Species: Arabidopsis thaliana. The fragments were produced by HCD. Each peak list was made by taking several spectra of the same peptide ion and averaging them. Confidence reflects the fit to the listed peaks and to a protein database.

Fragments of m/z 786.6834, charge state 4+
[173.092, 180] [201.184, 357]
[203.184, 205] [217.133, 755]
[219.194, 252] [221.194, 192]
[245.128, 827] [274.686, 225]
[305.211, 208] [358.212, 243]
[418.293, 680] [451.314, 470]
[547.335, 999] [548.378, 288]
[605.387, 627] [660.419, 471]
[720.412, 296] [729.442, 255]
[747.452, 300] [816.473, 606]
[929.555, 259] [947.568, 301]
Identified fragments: b2 (547.335), int. PF (245.128), int. PF-28 (217.133), b1 (418.293), y3 (605.387), b5-18 (816.473), b3 (660.419), y1 (451.314), b6 (947.568), b4 (747.452), y4 (720.412), b6-18 (929.555), b4-18 (729.442), int. LPF (358.212), y2^2+ (274.686), intact tag (305.211), int. TA (173.092)
Assignment: (itraq8)-IELSSLTQTNMSLPFITATADGPK(itraq8) [probable]
Modifications: an iTRAQ 8-plex tag on the N-terminus and an iTRAQ 8-plex tag on K24 | Molecular formula: C125[13C]14H231N33[15N]2O44S | Share of listed intensity explained: 86% | Bonds covered: 9 of 23